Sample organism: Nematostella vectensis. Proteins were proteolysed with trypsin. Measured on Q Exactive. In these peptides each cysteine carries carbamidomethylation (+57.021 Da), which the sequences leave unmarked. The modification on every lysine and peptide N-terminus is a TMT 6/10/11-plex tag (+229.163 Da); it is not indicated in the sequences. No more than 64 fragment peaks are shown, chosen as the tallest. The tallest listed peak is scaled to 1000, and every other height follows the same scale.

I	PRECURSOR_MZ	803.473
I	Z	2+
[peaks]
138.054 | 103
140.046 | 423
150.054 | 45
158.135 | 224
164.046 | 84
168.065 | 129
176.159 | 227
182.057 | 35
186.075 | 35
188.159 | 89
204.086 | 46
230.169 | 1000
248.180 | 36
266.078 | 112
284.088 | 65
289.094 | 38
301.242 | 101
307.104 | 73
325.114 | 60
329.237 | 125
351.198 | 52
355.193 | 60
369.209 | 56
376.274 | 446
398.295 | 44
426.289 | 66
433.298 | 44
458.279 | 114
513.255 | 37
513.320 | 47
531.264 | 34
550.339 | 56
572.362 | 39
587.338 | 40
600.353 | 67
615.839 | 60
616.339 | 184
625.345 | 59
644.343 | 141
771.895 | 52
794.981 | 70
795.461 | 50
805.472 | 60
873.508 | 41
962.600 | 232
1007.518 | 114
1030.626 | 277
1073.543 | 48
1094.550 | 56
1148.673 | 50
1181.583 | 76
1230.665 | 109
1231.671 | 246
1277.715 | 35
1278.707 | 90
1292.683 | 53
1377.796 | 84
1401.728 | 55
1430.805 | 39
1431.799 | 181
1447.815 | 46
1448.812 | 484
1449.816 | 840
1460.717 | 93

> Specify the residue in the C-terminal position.
Lysine, i.e. K.

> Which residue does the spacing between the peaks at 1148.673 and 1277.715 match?
The spacing of 129.042 matches glutamate (E), whose residue mass is 129.043.

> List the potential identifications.
VEADKNDK - 0.90

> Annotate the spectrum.
cleaved tag (230.169), a1 (301.242), b1 (329.237), y1 (376.274), b2 (458.279), y3-H2O (587.338), b7(2+) (615.839), b4 (644.343), y4 (962.600), y6 (1148.673), b7 (1230.665), y7 (1277.715)